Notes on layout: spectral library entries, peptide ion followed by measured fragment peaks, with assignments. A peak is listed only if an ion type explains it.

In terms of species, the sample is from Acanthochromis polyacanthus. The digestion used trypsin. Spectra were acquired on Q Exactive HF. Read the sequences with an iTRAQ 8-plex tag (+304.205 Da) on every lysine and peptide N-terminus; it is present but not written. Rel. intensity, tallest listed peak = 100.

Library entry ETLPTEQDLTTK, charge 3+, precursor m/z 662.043
101.071 10 imm Q
102.055 21 imm E
305.210 35 intact tag
434.252 40 b1
451.317 77 y1
517.291 16 b2-18
535.301 34 b2
552.365 53 y2
571.237 29 int(PTEQD)
620.388 16 a3
630.372 28 b3-18
648.385 100 b3
653.411 50 y3
766.497 10 y4
846.485 14 b5
975.525 14 b6
1218.604 16 b8
Probability: 90%

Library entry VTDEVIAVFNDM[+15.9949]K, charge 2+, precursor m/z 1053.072
305.211 34 intact tag
376.287 23 a1
404.279 100 b1
451.317 32 y1
487.316 8 b2-18
505.327 14 b2
534.353 29 y2-64
598.353 19 y2
620.354 54 b3
649.378 4 y3-64
721.398 6 a4
749.395 52 b4
763.422 7 y4-64
848.466 60 b5
910.492 13 y5-64
961.552 40 b6
974.492 12 y5
1009.553 7 y6-64
1032.590 42 b7
1073.553 3 y6
1080.589 11 y7-64
1131.654 23 b8
1144.596 7 y7
1507.788 4 b11
1701.878 3 y12
Probability: 99%